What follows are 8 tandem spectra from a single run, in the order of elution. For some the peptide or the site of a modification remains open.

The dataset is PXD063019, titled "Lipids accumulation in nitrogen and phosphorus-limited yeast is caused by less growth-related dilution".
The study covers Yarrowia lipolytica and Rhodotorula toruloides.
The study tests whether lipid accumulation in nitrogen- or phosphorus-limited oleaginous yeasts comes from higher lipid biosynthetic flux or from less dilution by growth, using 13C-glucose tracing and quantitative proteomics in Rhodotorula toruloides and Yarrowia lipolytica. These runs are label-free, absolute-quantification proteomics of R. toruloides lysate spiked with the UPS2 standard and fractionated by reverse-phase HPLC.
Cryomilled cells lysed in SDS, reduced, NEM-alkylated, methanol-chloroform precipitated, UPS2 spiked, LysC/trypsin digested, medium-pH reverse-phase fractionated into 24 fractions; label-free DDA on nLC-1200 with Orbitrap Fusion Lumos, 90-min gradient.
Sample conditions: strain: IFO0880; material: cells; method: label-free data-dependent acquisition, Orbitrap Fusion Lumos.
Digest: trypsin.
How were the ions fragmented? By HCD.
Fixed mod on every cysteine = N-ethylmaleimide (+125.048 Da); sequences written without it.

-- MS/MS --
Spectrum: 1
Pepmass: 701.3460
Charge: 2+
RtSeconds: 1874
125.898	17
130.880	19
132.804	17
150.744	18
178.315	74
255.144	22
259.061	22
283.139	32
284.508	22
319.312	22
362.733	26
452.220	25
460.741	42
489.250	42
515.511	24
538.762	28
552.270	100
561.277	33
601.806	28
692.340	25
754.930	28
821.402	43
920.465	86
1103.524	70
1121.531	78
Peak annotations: nothing assigned
Call: no peptide assigned

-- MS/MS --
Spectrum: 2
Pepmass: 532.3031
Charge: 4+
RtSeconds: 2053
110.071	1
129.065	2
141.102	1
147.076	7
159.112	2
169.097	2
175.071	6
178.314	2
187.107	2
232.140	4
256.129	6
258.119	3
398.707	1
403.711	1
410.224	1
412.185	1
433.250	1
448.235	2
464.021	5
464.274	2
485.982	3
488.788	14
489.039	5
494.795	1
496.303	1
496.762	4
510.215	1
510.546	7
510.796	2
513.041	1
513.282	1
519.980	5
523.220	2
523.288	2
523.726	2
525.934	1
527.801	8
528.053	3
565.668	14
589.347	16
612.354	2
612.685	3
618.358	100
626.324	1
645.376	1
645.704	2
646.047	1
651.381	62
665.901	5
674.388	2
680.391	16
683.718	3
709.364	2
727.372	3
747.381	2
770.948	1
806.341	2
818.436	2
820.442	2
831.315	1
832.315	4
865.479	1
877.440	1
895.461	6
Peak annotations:
| m/z | ion |
|---|---|
| 433.250 | y8²⁺ |
| 665.901 | y12²⁺ |
| 496.303 | y13³⁺ |
| 519.980 | y14³⁺ |
| 565.668 | y15³⁺ |
| 589.347 | y16³⁺ |
| 618.358 | y17³⁺ |
| 464.021 | y17⁴⁺ |
| 651.381 | y18³⁺ |
| 488.788 | y18⁴⁺ |
| 680.391 | y19³⁺ |
| 510.546 | y19⁴⁺ |
| 175.071 | b2 |
| 398.707 | b8²⁺ |
| 496.762 | b10²⁺ |
| 256.129 | b3-H2O |
| 147.076 | a2 |
| 527.801 | prec-H2O⁴⁺ |
| 159.112 | SV-CO internal |
| 169.097 | SV-H2O internal |
| 187.107 | SV internal |
| 110.071 | H immonium |
| 464.274 | y17⁴⁺ 13C |
| 489.039 | y18⁴⁺ 13C |
| 510.796 | y19⁴⁺ 13C |
| 528.053 | prec-H2O⁴⁺ 13C |
Call: SSVSAHARPVIRPPTQAVPR
Probability: 90%
Lower-ranked matches: n/a

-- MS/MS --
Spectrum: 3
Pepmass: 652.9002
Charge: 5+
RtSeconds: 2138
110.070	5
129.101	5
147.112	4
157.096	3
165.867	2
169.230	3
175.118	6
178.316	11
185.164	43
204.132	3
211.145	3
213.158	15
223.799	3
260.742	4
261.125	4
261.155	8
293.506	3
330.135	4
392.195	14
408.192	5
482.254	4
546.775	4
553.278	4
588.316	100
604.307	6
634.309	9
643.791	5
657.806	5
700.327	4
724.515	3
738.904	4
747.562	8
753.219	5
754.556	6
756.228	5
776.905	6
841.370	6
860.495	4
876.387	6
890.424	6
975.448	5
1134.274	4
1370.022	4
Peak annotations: nothing assigned
Call: unidentified

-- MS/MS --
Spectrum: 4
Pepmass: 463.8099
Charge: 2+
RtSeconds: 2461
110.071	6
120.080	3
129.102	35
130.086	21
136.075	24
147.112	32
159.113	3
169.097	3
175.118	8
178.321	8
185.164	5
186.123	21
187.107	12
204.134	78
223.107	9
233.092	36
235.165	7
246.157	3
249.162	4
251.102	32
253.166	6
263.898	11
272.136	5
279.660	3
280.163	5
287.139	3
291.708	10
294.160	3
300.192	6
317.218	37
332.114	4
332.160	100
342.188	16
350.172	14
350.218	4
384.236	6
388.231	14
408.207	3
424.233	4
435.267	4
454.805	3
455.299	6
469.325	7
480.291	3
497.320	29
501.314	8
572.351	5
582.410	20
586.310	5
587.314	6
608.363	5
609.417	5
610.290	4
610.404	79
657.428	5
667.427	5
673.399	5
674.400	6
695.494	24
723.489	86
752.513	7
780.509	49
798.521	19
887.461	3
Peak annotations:
| m/z | ion |
|---|---|
| 147.112 | y1 |
| 204.134 | y2 |
| 317.218 | y3 |
| 657.428 | y6 |
| 384.236 | b3 |
| 497.320 | b4 |
| 249.162 | b4²⁺ |
| 610.404 | b5 |
| 723.489 | b6 |
| 780.509 | b7 |
| 129.102 | y1-H2O |
| 130.086 | y1-NH3 |
| 186.123 | y2-H2O |
| 187.107 | y2-NH3 |
| 300.192 | y3-NH3 |
| 253.166 | b2-NH3 |
| 480.291 | b4-NH3 |
| 469.325 | a4 |
| 582.410 | a5 |
| 695.494 | a6 |
| 752.513 | a7 |
| 454.805 | prec-H2O²⁺ |
| 455.299 | prec-NH3²⁺ |
Call: LRNLILGK
Probability: 95%
Lower-ranked matches: n/a

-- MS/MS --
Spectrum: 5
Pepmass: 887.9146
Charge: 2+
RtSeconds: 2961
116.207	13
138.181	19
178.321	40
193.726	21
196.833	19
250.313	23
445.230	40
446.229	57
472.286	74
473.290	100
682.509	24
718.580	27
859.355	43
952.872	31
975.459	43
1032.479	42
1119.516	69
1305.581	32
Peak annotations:
| m/z | ion |
|---|---|
| 975.459 | y10 |
| 1032.479 | y11 |
| 1119.516 | y12 |
| 1305.581 | y13 |
Call: GGGLGQWSGPAGGNSPYGR
Probability: 60%
Lower-ranked matches: n/a

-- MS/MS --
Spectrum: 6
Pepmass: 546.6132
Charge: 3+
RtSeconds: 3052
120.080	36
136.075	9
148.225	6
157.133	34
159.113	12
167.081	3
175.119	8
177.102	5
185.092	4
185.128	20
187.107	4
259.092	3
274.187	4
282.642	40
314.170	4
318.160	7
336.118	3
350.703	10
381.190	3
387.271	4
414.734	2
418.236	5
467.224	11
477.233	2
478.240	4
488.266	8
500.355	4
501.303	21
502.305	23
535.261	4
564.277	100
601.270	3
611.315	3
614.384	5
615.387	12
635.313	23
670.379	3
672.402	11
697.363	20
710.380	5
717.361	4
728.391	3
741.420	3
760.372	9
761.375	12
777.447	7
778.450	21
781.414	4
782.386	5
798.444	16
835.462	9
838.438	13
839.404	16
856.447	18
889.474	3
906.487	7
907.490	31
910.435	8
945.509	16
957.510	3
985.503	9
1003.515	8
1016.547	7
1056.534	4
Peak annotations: nothing assigned
Call: unknown
Part of the spectrum fits: EEYGDLIVR (2+, m/z 547.28): y1 175.119, b2 259.092, y2 274.187, y3 387.271, y4 500.355, y5 615.387, y6 672.402, y7 835.462

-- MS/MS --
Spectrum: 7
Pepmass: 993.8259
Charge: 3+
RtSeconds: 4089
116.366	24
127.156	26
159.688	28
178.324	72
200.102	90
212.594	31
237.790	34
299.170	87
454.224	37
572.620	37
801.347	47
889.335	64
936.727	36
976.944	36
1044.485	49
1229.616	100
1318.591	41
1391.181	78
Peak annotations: nothing assigned
Call: no confident match

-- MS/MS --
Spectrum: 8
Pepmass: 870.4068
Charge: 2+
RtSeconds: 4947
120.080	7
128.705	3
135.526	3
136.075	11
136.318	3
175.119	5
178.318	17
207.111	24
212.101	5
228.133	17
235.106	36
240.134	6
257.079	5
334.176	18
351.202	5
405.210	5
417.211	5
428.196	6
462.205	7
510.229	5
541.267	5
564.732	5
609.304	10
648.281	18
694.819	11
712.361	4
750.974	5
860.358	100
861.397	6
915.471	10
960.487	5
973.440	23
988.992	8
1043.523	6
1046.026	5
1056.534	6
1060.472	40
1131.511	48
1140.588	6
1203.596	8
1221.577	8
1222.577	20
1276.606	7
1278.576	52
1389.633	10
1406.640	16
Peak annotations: nothing assigned
Call: not identified